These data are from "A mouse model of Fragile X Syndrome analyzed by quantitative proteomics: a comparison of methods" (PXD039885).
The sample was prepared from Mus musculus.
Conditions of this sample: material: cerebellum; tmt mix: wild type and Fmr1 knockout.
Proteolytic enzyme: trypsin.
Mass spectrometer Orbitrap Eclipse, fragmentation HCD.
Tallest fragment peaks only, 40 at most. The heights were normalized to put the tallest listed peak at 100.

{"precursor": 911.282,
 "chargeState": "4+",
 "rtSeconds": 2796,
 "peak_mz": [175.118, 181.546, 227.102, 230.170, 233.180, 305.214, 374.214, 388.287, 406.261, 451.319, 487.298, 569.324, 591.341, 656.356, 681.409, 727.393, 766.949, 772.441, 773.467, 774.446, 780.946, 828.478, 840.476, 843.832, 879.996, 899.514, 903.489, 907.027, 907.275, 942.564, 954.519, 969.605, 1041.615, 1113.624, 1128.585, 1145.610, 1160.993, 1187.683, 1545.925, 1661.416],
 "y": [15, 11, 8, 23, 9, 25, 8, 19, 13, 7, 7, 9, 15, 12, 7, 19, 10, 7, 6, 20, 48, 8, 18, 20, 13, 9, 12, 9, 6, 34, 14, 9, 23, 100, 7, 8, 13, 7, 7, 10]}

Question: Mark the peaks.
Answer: 175.118 = y(1) +R | 374.214 = y(3) +AQ | 487.298 = y(4) +L | 774.446 = y(7) +SSI | 903.489 = y(8) +E | 1113.624 = y(10) +PI | 1545.925 = y(11) +K[TMTpro] | 773.467 = y(11)++ | 942.564 = y(14)++ +PQL | 1041.615 = y(16)++ +PT | 406.261 = b(1) +[TMTpro]-T | 569.324 = b(2) +Y | 656.356 = b(3) +S | 727.393 = b(4) +A | 840.476 = b(5) +L | 954.519 = b(6) +N | 1128.585 = b(8) +SS | 780.946 = b(9)++ +K[TMTpro] | 879.996 = b(11)++ +PT | 843.832 = b(15)+++ | 907.027 = parent-NH3++++ | 969.605 = internal PTPQLK[TMTpro] | 305.214 = whole tag | 907.275 = parent-NH3++++ M+1

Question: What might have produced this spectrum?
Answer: [TMTpro]-TYSALNSSK[TMTpro]PTPQLK[TMTpro]PIESSILAQR, 0.99